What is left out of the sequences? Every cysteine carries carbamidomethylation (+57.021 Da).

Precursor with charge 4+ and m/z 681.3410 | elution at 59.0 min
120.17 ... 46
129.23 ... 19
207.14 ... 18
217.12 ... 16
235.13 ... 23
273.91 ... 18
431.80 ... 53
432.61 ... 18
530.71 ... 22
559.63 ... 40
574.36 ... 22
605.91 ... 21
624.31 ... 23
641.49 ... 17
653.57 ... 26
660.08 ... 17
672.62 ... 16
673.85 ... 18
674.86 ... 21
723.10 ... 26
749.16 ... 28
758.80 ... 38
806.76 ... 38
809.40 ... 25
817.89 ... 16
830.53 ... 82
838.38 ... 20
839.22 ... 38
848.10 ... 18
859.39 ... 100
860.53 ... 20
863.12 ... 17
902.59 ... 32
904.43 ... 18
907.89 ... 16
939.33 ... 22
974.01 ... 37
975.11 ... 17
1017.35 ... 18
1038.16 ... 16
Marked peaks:
immonium F: 120.17
y1-H2O: 129.23
a2: 207.14
b2-H2O: 217.12
b2: 235.13
y17+++: 559.63
y15++: 723.10
y16++: 758.80
y25+++: 806.76
y26+++ or b8-H2O: 830.53
y17++: 838.38
y27+++ or b27+++: 859.39
y19++: 902.59
b19++: 939.33
Top hit: FSADLDKAAGACAAGREGEATSLLAAAK, 90%
Modified residues: only the fixed ones
Molecular formula: C114H188N34O41S
Intensity explained: 47%
Cleavages seen: 7 of 27
Protein match: Lipoprotein (KEC54_15060, A0AAX3W8Y5)
Position in protein: 75-102
Organism: Methylorubrum extorquens
Order taken from the database: F1-S2, D4-A9, G10-A11, A14-E19, A20-K28

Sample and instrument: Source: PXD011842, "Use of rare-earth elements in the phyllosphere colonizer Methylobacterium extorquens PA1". The sample is from Methylorubrum extorquens PA1. The sample: strain: PA1; material: bacterial cells; setting: in planta (Arabidopsis thaliana phyllosphere). The proteins underwent trypsin digestion. Mass spectrometer: Orbitrap Fusion. Fragmentation method: HCD. MS2 resolution: low (0.5 m/z tolerance).